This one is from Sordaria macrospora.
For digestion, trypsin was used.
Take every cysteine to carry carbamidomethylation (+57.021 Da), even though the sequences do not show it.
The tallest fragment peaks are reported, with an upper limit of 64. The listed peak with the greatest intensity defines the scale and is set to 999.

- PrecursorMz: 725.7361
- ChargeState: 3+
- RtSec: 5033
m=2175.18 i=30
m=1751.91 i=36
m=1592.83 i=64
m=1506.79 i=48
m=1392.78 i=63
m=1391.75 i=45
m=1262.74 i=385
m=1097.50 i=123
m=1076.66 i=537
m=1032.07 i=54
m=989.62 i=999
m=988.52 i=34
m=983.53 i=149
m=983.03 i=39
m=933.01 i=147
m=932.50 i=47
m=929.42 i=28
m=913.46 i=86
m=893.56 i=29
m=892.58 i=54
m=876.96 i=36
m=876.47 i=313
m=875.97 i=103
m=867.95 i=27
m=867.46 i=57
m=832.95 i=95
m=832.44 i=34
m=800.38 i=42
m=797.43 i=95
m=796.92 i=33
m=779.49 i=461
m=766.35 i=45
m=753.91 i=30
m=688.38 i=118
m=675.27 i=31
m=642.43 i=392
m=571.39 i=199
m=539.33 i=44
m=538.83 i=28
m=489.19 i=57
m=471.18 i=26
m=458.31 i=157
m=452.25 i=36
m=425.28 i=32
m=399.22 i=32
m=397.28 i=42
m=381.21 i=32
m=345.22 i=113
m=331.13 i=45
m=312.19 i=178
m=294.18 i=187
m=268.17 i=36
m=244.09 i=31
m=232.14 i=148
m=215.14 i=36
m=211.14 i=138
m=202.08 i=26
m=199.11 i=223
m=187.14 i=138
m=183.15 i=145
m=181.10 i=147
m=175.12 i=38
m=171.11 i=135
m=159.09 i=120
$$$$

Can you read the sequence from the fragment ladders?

Neutral mass 2174.186 Da (precursor m/z 725.7361, 3+).

Reading from the C-terminal end, the y series starts at water plus a proton (19.018):
y1 175.12: +156.10 = R
y2 232.14: +57.02 = G
y3 345.22: +113.08 = L/I
y4 458.31: +113.09 = L/I
y5 571.39: +113.08 = L/I
y6 642.43: +71.04 = A
y7 779.49: +137.06 = H
y8 892.58: +113.09 = L/I
y9 989.62: +97.04 = P
y10 1076.66: +87.04 = S
y11 1262.74: +186.08 = W
From the end of the y ladder to the whole peptide (MH+): 912.45 = residues not identified by this step

Series: b; read from: N-terminus; start: a proton (1.007):
b2 211.14: +210.13 = a mass that would fit L/I + P
b3 312.19: +101.05 = T
b4 425.28: +113.09 = L/I
b(n) 913.46: +488.18 = residues not identified by this step

Combined: [210.13]TL[488.18]WSPLHALLLGR. These steps give only the mass of each gap. Mass does not tell L from I, so L stands for either.

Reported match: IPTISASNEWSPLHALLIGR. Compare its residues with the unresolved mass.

Gap 210.13 -> IP (210.137)
Gap 488.18 -> SASNE (488.187)
The peptide's calculated mass is 2174.185 Da.

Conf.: 0.99
Peaks accounted for:
y1+	175.12
y2+	232.14
y3+	345.22
y4+	458.31
y5+	571.39
y6+	642.43
y7+	779.49
y8+	892.58
y9+	989.62
y10+	1076.66
y10++	538.83
y11+	1262.74
y14+	1592.83
y14++	796.92
y15++	832.44
y16++	875.97
y17++	932.50
y18++	983.03
b2+	211.14
b3+	312.19
b4+	425.28
b9+	913.46
y16-NH3++	867.46
b3-H2O+	294.18
a2+	183.15
a4+	397.28
internal IG	171.11
internal PT-H2O	181.10
internal TI-CO	187.14
internal PT	199.11
internal SN	202.08
internal TI	215.14
internal NE	244.09
internal SNE	331.13
internal PTIS	399.22
immonium W	159.09